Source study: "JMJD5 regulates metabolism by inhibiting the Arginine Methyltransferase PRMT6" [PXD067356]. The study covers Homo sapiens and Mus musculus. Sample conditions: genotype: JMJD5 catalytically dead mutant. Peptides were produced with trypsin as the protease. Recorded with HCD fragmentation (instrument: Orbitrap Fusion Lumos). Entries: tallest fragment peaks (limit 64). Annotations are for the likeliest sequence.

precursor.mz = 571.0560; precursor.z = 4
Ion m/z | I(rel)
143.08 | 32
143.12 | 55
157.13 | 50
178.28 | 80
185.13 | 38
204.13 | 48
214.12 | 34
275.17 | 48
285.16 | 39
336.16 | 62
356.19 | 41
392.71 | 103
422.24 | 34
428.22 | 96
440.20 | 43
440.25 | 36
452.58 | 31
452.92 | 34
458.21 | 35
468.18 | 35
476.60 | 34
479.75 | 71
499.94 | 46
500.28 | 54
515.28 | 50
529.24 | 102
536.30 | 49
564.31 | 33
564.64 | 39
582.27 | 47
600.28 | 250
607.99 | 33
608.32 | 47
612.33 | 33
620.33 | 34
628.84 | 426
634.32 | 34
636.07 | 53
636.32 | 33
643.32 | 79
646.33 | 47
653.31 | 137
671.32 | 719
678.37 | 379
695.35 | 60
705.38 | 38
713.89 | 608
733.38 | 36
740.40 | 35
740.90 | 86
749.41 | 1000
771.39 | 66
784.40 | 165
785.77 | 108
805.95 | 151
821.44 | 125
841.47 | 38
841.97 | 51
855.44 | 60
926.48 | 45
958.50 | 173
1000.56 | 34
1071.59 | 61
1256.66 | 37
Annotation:
- 143.08: AA internal
- 157.13: IA-CO internal
- 185.13: IA internal
- 204.13: y2
- 214.12: VN internal
- 275.17: y3
- 285.16: AVN internal
- 356.19: AAVN internal
- 422.24: y4
- 440.20: b4-H2O
- 440.25: PSIAA internal
- 452.58: y12+++
- 452.92: y12+++ isotope
- 458.21: b4
- 479.75: y8++
- 499.94: y14+++
- 500.28: y14+++ isotope
- 529.24: b5
- 536.30: y9++
- 582.27: b6-H2O
- 600.28: b6
- 608.32: y5
- 620.33: y11-NH3++
- 628.84: y11++
- 643.32: a7
- 653.31: b7-H2O
- 671.32: b7
- 678.37: y12++
- 705.38: y13-NH3++
- 713.89: y13++
- 740.90: y14-NH3++
- 749.41: y14++
- 784.40: b8
- 805.95: y15++
- 821.44: y7
- 841.47: y16++
- 841.97: y16++ isotope
- 855.44: b9
- 926.48: b10
- 958.50: y8
- 1071.59: y9
- 1256.66: y11
ID: C[Carbamidomethyl]PSIAAAIAAVNALHGRWFAGK [strong, 95%]
Mods: carbamidomethylation on C1 | Formula: C103H161N31O26S | Monoisotopic mass: 2280.1950 Da | Precursor mass error: -0.0 ppm | Precursor neutral mass: 2280.195 Da | Order taken from the database: C1-I4, N12-A13, G16-R17, G21-K22